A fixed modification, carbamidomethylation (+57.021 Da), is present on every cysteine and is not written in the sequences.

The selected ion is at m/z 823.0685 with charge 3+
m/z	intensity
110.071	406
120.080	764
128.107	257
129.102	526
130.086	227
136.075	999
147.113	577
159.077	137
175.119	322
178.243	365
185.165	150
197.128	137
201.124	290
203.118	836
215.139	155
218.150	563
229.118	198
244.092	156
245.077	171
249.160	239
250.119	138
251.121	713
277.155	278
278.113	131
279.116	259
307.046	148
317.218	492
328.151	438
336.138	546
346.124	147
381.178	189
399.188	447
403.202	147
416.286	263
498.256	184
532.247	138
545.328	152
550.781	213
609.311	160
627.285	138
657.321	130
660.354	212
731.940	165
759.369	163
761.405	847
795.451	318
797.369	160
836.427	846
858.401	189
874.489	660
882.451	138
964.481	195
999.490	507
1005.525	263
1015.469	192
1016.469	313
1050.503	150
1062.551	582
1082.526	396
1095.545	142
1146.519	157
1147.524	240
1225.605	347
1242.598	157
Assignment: FMGLAHDKDINYGMLTDEVVAK - almost certain
Mods: none | Calculated monoisotopic mass: 2466.1923 Da | Error: -3.5 ppm | Bonds covered: 15 of 21 | Order not fixed by the main ion series: F1-M2, L4-H6, D7-D9, I10-N11
Ions assigned: 110.071 (imm H), 120.080 (imm F), 129.102 (y1-H2O), 130.086 (y1-NH3), 136.075 (imm Y), 147.113 (y1), 197.128 (int(LT-H2O)), 201.124 (y2-NH3), 215.139 (int(LT)), 218.150 (y2), 229.118 (int(DI)), 245.077 (int(DE)), 250.119 (int(NY-CO)), 251.121 (a2), 278.113 (int(NY)), 279.116 (b2), 317.218 (y3), 336.138 (b3), 346.124 (int(TDE)), 403.202 (int(GMLT)), 416.286 (y4), 545.328 (y5), 657.321 (b6), 660.354 (y6), 761.405 (y7), 797.369 (b14^2), 874.489 (y8), 1005.525 (y9), 1015.469 (b9), 1062.551 (y10), 1225.605 (y11), 1242.598 (b11)

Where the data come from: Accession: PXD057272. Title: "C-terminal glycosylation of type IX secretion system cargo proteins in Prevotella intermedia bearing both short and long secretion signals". Sample species: Prevotella intermedia ATCC 25611 = DSM 20706. Sample details: strain: ATCC 25611; medium: brain-heart infusion and tryptic soy broth with hemin, vitamin K and cysteine; time: 24 h growth. Digest: trypsin. The mass spectrometer was Orbitrap Fusion Lumos.